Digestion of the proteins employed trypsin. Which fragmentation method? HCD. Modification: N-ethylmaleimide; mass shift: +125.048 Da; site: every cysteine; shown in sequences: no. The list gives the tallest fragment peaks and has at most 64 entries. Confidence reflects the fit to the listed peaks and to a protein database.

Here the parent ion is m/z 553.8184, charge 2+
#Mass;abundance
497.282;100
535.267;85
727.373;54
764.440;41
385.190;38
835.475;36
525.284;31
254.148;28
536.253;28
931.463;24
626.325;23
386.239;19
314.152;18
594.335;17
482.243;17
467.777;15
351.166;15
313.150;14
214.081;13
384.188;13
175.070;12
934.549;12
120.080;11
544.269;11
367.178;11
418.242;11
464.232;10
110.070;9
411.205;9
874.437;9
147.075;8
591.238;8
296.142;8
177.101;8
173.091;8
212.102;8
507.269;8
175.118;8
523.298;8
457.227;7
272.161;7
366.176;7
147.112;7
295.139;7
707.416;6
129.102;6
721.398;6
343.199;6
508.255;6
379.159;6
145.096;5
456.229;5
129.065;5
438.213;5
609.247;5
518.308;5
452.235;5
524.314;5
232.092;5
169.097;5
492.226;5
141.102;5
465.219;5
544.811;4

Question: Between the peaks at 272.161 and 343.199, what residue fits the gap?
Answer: The residue matching the gap of 71.038 is alanine (A), residue mass 71.037.

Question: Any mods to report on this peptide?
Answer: No, nothing to report.

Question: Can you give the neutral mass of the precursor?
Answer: 1105.622 Da [(m/z − 1.00728) × 2].

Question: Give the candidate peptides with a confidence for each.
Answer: ATVAGLAHPAAK (0.99)

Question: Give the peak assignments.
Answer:
147.112: y1+
386.239: y4+
523.298: y5+
594.335: y6+
707.416: y7+
764.440: y8+
835.475: y9+
418.242: y9++
934.549: y10+
467.777: y10++
173.091: b2+
272.161: b3+
343.199: b4+
721.398: b8+
129.102: y1-H2O+
254.148: b3-H2O+
145.096: a2+
544.811: prec-H2O++
110.070: imm(H)

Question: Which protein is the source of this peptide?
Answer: DUF4042 domain-containing protein (AAT19DRAFT_12135, A0A2T0AFD8, Rhodotorula toruloides), residues 705 to 716 (shared; other genes: 1).